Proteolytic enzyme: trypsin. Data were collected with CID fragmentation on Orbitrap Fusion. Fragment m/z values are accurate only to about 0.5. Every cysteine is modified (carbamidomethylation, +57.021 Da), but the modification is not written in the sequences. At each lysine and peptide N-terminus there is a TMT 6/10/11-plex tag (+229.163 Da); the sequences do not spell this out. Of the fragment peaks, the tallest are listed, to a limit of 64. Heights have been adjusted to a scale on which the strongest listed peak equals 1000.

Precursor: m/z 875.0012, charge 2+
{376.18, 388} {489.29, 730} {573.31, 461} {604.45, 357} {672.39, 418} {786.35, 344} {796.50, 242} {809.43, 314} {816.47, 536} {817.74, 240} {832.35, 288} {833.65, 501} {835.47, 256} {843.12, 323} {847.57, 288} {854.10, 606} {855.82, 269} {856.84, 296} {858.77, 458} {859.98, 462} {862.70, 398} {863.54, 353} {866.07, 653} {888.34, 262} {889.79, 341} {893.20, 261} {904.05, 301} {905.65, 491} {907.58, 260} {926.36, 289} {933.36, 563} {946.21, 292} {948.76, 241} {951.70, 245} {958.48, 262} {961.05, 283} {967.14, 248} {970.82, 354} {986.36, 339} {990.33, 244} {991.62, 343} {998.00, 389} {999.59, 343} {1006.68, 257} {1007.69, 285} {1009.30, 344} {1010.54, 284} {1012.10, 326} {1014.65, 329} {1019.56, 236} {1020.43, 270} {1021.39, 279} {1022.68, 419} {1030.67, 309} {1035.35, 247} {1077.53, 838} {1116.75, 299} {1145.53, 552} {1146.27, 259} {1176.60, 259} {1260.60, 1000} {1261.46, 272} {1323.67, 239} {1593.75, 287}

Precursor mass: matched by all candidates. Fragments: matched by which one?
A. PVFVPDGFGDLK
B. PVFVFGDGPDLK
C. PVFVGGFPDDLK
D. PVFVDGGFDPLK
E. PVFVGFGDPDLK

Best fit: C
Ion types: b and y; matched: 10 for A, 11 for B, 15 for C, 9 for D and 13 for E.

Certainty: 0.99
Fragment ions: 376.18: y1 | 489.29: y2 | 573.31: b3 | 604.45: y3 | 672.39: b4 | 786.35: b6 | 816.47: y5 | 866.07: prec-H2O(2+) | 933.36: b7 | 1020.43: y7 | 1030.67: b8 | 1077.53: y8 | 1145.53: b9 | 1176.60: y9 | 1260.60: b10 | 1261.46: b10+i | 1323.67: y10